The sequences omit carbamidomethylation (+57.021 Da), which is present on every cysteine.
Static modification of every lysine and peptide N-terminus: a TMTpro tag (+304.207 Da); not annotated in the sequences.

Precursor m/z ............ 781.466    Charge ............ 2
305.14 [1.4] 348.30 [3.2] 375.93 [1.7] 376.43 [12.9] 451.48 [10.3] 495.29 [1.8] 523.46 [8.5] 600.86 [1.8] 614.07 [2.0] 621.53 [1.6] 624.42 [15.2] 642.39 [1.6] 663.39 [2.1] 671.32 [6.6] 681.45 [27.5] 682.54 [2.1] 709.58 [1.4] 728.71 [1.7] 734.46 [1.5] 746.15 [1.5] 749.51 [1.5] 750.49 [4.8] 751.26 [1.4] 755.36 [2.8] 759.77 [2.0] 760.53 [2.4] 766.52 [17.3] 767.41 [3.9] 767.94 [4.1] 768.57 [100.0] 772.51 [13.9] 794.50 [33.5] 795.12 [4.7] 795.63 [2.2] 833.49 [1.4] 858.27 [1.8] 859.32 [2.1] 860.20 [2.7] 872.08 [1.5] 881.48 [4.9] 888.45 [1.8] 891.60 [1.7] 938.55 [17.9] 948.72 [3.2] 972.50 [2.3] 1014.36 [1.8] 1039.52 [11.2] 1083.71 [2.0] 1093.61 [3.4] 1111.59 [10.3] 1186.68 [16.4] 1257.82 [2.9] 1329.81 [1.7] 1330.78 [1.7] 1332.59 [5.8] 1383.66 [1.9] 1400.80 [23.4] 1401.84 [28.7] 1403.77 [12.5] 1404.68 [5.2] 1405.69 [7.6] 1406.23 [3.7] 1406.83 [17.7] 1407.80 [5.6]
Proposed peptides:
- AFTGLPGYK	secure, 99%
PTMs: only the fixed ones
Monoisotopic mass: 1560.9161 Da
Share of listed intensity explained: 64%
Bonds covered: 8 of 8
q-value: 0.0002
From protein: Interphotoreceptor matrix proteoglycan 2 (Impg2, Q80XH2)
Location: 276-284
Protein's organism: Mus musculus
Measured neutral mass: 1560.917 Da
Matched peaks: {"a1": 348.30, "b1": 376.43, "y1": 451.48, "b2": 523.46, "b3": 624.42, "b4-18": 663.39, "y3": 671.32, "b4": 681.45, "b4+i": 682.54, "y4-18": 750.49, "a5": 766.52, "y4": 768.57, "parent-18(2+)": 772.51, "b5": 794.50, "y5": 881.48, "y6": 938.55, "b7": 948.72, "y7": 1039.52, "b8-18": 1093.61, "b8": 1111.59, "y8": 1186.68}

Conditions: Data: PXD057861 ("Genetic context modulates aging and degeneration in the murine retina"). The sample analysed here came from Mus musculus. Recorded for this sample: material: retina; mixed conditions: nine mouse strains at 4, 12 and 18 months, both sexes, plus pooled carrier channel. Proteins were cut into peptides with trypsin. The fragmentation method was CID, and the measurements were made on Orbitrap Eclipse. Fragment masses are of low resolution, good to about 0.5 m/z.